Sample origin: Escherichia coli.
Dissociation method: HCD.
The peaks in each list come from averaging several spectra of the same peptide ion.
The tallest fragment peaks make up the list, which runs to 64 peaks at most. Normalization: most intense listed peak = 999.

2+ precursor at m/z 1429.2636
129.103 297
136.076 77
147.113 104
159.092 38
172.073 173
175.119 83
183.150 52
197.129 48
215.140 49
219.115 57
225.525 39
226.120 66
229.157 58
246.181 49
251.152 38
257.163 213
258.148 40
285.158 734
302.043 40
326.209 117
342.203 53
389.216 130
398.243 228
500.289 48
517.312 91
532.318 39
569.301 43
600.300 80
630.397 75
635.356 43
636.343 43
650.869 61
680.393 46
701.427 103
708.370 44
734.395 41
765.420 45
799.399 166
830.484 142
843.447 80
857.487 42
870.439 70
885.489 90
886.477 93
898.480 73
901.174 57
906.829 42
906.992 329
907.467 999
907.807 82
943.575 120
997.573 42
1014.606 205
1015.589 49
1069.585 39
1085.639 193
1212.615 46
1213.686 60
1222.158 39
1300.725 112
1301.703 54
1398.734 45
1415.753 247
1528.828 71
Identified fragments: 129.10 = y1-H2O; 147.11 = y1; 172.07 = b2; 257.16 = y2-H2O; 258.15 = y2-NH3; 342.20 = internal-LID; 389.22 = y3; 500.29 = y4-NH3; 517.31 = y4; 630.40 = y5; 701.43 = y6; 708.37 = y13^2; 830.48 = y7; 885.49 = y17^2; 943.58 = y8; 997.57 = y9-NH3; 1014.61 = y9; 1085.64 = y10; 1213.69 = y11; 1300.73 = y12; 1398.73 = y13-NH3; 1415.75 = y13; 1528.83 = y14
Match: NGVM[+15.9949]IVNTSRGALIDSQAAIEALKNQK
Assignment confidence: very high, 99%
Close rivals: none close
Modified residues: oxidation on M4
Elemental formula: C120H209N37O41S
Calculated mass: 2856.5127 Da
Explained intensity: 38%
Protein: D-lactate dehydrogenase (ldhA, P52643)
Protein's organism: Escherichia coli
Order not shown by the fragments: N1-G2, V3-R10, G11-L13, N25-Q26